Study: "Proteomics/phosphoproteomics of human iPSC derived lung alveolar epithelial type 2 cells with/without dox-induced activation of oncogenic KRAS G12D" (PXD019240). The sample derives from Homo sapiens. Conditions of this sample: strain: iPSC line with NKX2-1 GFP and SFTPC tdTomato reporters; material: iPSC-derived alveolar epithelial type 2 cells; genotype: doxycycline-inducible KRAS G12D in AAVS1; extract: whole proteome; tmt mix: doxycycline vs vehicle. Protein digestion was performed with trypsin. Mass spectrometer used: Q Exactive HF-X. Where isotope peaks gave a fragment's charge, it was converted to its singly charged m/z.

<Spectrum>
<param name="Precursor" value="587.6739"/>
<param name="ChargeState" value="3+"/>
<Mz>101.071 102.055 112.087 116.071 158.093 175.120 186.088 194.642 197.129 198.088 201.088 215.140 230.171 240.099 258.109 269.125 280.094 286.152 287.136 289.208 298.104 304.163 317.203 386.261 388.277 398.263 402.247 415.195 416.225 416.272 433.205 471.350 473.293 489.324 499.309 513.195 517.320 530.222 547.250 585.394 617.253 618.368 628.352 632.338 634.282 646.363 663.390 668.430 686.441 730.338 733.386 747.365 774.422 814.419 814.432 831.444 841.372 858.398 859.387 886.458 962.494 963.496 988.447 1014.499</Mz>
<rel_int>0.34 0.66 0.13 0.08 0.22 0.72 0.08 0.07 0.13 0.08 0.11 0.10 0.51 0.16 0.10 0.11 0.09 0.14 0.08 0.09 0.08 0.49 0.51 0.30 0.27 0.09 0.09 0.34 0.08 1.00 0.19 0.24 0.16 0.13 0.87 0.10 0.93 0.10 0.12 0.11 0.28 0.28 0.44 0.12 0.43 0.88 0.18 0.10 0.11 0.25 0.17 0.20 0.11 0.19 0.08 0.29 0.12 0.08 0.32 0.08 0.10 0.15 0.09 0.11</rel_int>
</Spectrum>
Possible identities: {"LK(tmt)NTLTQTTENLR": 0.90}
Mods: a TMT 6/10/11-plex tag on K2; Monoisotopic mass: 1759.9995 Da; Precursor mass error: +0.2 ppm; Protein match: Desmoplakin (DSP, P15924); Location: 1412-1424; Precursor neutral mass: 1760.000 Da
Annotated peaks: 175.120 y1 | 102.055 immonium E | 230.171 whole tag | 101.071 immonium Q | 471.350 b2 | 158.093 y1-NH3 | 733.386 y6 | 112.087 immonium R-NH3 | 632.338 y5 | 686.441 b4 | 585.394 b3 | 668.430 b4-H2O | 962.494 y8 | 402.247 y3